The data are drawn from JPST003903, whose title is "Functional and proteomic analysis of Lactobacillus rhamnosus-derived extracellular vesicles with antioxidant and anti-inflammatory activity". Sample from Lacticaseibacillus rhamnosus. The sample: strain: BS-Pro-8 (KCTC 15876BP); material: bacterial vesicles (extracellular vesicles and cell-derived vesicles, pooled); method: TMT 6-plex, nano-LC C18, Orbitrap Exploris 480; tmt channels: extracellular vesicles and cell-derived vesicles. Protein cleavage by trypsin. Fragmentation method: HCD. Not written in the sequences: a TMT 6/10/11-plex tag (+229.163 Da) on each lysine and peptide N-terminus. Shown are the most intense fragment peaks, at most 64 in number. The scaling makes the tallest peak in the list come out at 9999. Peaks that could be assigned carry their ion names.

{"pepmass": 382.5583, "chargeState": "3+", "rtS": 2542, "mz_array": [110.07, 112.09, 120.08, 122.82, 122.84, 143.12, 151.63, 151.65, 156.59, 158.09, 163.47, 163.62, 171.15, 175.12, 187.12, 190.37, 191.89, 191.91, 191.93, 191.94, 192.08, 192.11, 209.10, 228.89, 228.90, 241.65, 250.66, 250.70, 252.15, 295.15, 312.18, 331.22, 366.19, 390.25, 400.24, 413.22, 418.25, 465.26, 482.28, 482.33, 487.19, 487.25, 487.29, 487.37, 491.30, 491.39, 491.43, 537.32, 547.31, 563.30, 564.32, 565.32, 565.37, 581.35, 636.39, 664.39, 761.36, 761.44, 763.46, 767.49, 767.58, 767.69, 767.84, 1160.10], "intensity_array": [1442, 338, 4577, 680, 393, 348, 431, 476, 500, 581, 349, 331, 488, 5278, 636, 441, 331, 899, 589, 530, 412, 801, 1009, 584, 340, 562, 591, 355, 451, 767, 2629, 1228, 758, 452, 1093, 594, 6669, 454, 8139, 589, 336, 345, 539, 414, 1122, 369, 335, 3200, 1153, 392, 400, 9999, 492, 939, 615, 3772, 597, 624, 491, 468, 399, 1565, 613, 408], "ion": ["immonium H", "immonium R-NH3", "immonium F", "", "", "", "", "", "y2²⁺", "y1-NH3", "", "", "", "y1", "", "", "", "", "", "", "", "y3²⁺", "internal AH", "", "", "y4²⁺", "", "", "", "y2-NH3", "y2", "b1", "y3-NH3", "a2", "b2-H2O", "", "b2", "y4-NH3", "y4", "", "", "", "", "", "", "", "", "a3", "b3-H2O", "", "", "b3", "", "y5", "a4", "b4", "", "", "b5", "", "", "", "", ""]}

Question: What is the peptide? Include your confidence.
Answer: {"TSFVVAHR": "99%"}

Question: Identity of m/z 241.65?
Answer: m/z 241.65 is assigned as y4²⁺, that is, the last 4 residues (VAHR), charge 2+.

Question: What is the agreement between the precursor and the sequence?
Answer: The theoretical m/z is 382.5591, which gives an error of -2.2 ppm.